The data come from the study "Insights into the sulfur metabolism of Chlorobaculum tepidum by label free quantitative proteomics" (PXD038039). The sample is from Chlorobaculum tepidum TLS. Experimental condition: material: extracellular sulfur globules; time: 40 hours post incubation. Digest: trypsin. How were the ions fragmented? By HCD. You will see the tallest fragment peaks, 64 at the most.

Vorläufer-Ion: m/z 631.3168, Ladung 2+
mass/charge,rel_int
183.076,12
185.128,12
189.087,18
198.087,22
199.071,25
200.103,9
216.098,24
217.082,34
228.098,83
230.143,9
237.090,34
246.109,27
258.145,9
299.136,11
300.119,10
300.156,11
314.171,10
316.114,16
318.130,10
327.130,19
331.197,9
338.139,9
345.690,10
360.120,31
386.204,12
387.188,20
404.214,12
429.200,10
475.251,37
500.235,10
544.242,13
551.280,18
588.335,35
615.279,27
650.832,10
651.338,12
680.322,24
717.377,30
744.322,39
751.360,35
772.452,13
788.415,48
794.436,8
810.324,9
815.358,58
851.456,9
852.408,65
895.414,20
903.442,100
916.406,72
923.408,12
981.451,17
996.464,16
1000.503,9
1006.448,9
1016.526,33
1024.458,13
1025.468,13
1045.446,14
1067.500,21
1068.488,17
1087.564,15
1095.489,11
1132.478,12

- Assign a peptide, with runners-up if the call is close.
  SSALDAELAQEK (confident)

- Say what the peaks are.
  {"b3-H2O+": 228.098, "b3+": 246.109, "y2-H2O+": 258.145, "ALD internal": 300.156, "AEL internal": 314.171, "DAE internal": 316.114, "y3-H2O+": 386.204, "y3-NH3+": 387.188, "y3+": 404.214, "LDAE internal": 429.200, "y4+": 475.251, "y5+": 588.335, "y6+": 717.377, "y7+": 788.415, "y8+": 903.442, "y9+": 1016.526, "y10+": 1087.564}

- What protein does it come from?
  Ferrous iron transport protein B (feoB-2, Q8KGB2), residues 543 to 554.

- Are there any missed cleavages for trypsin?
  Missed cleavages: none.

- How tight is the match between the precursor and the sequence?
  The m/z calculates to 631.3172, so the error is -0.6 ppm.

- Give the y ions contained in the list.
  y3, y4, y5, y6, y7, y8, y9 and y10.